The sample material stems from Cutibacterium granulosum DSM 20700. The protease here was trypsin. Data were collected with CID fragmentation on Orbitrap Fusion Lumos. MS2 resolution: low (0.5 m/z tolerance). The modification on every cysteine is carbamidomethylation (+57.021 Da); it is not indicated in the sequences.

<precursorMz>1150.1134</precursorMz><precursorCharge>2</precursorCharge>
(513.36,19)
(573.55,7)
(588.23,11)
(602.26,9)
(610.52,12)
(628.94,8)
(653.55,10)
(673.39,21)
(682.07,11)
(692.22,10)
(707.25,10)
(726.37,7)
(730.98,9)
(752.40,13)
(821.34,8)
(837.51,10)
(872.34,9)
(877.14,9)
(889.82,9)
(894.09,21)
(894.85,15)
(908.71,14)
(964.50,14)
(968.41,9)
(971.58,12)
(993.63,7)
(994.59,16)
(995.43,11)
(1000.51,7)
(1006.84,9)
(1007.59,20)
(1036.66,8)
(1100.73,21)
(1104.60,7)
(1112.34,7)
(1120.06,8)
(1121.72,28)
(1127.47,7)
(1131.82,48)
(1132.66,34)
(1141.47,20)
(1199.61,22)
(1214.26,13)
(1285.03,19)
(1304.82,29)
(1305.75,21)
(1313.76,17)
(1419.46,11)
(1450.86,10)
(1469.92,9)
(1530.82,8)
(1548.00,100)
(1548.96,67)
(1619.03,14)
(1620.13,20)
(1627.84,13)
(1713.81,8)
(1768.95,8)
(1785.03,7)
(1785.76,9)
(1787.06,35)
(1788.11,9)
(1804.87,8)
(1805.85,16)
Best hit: VADVQPAAPHNVENALAAAALTR, secure
Mods: none
Elemental formula: C99H163N31O32
Theoretical neutral mass: 2298.2080 Da
Bonds covered: 10 of 22
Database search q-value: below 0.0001
Taxon: Cutibacterium granulosum
Observed mass: 2298.212 Da
Interpreted peaks:
| m/z | ion |
|---|---|
| 513.36 | b5 |
| 602.26 | y6 |
| 610.52 | b6 |
| 653.55 | a7 |
| 673.39 | y7 |
| 726.37 | y14^2+ |
| 752.40 | b8 |
| 894.09 | y18^2+ |
| 968.41 | b10-H2O |
| 971.58 | y10 |
| 1007.59 | y20^2+ |
| 1100.73 | y11 or b11 |
| 1141.47 | precursor-H2O^2+ |
| 1199.61 | b12 or y12 |
| 1313.76 | y13 |
| 1450.86 | y14 |
| 1530.82 | y15-NH3 |
| 1548.00 | y15 |
| 1548.96 | y15 isotope |
| 1619.03 | y16 |
| 1787.06 | y18 |
| 1788.11 | y18 isotope |